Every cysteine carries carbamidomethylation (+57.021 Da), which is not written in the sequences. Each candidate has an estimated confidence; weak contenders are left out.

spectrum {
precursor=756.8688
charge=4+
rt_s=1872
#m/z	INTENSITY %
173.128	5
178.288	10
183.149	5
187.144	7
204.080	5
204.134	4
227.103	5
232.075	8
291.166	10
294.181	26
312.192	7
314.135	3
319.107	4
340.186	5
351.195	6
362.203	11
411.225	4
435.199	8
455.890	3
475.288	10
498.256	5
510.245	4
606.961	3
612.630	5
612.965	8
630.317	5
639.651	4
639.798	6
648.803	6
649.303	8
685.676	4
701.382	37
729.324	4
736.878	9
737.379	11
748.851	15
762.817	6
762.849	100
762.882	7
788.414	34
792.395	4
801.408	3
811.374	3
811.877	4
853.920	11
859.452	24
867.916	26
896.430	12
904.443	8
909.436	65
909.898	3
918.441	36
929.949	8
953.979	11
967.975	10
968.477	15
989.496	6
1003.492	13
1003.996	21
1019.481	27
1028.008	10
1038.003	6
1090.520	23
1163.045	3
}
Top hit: YRDERYPTQSPMPLTVACASPELASGK
Certainty: 99%
Other candidates: none in contention
Modified residues: only the fixed ones
Calculated monoisotopic mass: 3023.4481 Da
Cleavages seen: 15 of 26
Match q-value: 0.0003
Protein's organism: Escherichia coli
Residues whose order the peaks leave open: Y1-D3, E4-S10, P11-M12, P21-E22, G26-K27
Fragment assignments: 204.080 is AC-CO internal, 204.134 is y_2, 227.103 is PE internal, 232.075 is AC internal, 291.166 is y_3, 294.181 is PLT-H2O internal, 312.192 is PLT internal, 314.135 is SPE internal, 319.107 is CAS internal, 340.186 is PEL internal, 351.195 is y_7(2+), 362.203 is y_4, 411.225 is PELA internal, 435.199 is b_3, 475.288 is y_5, 498.256 is PELAS internal, 510.245 is y_10(2+), 612.630 is b_15(3+), 612.965 is b_15(3+) isotope, 639.798 is b_10-H2O(2+), 648.803 is b_10(2+), 649.303 is b_10(2+) isotope, 701.382 is y_7, 762.849 is b_12(2+), 788.414 is y_8, 811.374 is b_13(2+), 811.877 is b_13(2+) isotope, 859.452 is y_9, 867.916 is b_14(2+), 909.436 is b_15-H2O(2+), 918.441 is b_15(2+), 967.975 is b_16(2+), 968.477 is b_16(2+) isotope, 1003.492 is b_17(2+), 1003.996 is b_17(2+) isotope, 1019.481 is y_10, 1090.520 is y_11

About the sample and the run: Source organism: Escherichia coli. Recorded for this sample: run type: fraction series; strain: K12; material: affinity pull-down eluate from cell lysate; genotype: SPA-tagged yacL; treatment: anti-FLAG pull-down, bait YacL; extract: sulfo-SDA crosslinked tryptic peptides, peptide size exclusion fraction; fraction: SEC fraction 07. The proteins underwent trypsin digestion. Run on Orbitrap Fusion Lumos.